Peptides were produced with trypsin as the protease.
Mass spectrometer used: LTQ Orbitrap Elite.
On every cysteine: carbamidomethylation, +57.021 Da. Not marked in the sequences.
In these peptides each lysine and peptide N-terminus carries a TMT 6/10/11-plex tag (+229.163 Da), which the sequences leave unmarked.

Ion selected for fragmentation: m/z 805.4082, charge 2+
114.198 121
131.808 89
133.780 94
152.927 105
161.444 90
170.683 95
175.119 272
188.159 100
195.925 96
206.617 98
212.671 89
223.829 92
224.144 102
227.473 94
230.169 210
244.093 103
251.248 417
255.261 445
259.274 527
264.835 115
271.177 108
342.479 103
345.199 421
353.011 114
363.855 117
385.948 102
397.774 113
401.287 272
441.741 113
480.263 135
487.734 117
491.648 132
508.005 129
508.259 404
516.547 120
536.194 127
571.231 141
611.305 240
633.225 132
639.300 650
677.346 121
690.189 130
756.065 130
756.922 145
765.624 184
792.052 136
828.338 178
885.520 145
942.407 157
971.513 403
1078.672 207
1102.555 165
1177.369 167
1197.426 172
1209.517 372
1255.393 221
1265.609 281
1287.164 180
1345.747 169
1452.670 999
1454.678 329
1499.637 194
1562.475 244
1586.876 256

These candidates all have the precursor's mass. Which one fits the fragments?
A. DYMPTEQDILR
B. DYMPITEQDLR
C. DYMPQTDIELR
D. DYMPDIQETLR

Option A. b and y ions matched to peaks: 9 for A, 7 for B, 7 for C and 7 for D.

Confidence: 0.99
Annotated peaks:
639.300 b3
345.199 b1
508.259 b2
971.513 y8
1209.517 b8
1265.609 y10
175.119 y1
401.287 y3
611.305 a3
230.169 cleaved tag
1102.555 y9
571.231 int. PTEQD
480.263 a2
271.177 y2-NH3